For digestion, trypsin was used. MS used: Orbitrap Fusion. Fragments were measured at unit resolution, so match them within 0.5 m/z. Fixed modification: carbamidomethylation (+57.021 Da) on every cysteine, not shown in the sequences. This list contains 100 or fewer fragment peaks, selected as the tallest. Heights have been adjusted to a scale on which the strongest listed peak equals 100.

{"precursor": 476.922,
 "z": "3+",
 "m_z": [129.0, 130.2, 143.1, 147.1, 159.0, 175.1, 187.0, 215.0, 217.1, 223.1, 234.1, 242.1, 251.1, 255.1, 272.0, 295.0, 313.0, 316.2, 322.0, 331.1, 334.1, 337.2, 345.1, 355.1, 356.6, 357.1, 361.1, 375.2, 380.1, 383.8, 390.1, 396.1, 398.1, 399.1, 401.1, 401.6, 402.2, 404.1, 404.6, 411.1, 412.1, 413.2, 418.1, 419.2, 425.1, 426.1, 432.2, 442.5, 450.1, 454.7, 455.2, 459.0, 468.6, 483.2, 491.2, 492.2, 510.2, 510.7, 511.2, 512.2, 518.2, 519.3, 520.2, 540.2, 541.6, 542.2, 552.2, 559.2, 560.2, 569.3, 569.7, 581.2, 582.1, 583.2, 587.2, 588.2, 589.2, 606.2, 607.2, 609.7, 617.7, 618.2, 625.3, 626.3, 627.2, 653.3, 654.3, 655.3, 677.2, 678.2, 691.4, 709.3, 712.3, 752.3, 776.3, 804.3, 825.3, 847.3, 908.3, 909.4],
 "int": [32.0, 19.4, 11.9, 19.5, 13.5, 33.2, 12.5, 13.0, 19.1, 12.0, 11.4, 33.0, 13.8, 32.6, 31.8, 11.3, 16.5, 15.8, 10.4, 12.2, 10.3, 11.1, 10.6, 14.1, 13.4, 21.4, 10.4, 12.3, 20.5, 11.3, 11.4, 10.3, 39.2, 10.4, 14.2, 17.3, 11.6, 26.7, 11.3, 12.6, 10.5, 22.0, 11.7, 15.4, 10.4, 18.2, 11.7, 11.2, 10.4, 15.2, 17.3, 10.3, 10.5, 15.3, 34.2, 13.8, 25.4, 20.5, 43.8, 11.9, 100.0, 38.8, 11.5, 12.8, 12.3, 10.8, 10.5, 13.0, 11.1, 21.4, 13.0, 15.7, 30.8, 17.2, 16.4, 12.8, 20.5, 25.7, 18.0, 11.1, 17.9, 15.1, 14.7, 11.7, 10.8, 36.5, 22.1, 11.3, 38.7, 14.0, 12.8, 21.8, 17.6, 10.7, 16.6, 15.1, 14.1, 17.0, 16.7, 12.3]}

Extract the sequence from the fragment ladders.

The precursor appears at m/z 476.922 with charge 3+; its neutral mass is 1427.744 Da.

y-ion series, C-terminus onward, starting at 19.018 (water plus a proton):
y1 147.1: +128.1 = K/Q
y2 234.1: +87.0 = S
y4 404.1: +170.0 = tentatively A + V, or G + L/I, order unknown
y5 491.2: +87.1 = S
y6 606.2: +115.0 = D
y7 677.2: +71.0 = A
y8 776.3: +99.1 = V
y9 847.3: +71.0 = A
The whole peptide (MH+) lies 581.5 above the last y ion, matching an unresolved gap

The b ladder begins at 1.007 (a proton) and is read from the N-terminus:
b2 251.1: +250.1 = tentatively H + L/I, or S + Y, order unknown
b3 398.1: +147.0 = maybe F, or M(+15.99)
b4 511.2: +113.1 = L/I
b5 582.1: +70.9 = A
b6 653.3: +71.2 = A
b7 752.3: +99.0 = V

So far the sequence reads (250.1 Da)(147.0 Da)LAAVADS(170.0 Da)S(K/Q), with masses in place of the unread parts. L is written for L/I.

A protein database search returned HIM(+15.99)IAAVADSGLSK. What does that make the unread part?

HI accounts for the 250.1 gap (calc. 250.143).
M(+15.99) accounts for the 147.0 gap (calc. 147.035).
GL accounts for the 170.0 gap (calc. 170.106).
Total: 1427.744 Da calculated, 1427.744 Da from the precursor.

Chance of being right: 99%
Fragment matches: y1 147.1 | y2 234.1 | y4 404.1 | y5 491.2 | y6 606.2 | y7 677.2 | y8 776.3 | y9 847.3 | b2 251.1 | b3 398.1 | b4 511.2 | b5 582.1 | b6 653.3 | b7 752.3 | y1-H2O 129.0 | b3 M+1 399.1 | y5 M+1 492.2 | b4 M+1 512.2 | y7 M+1 678.2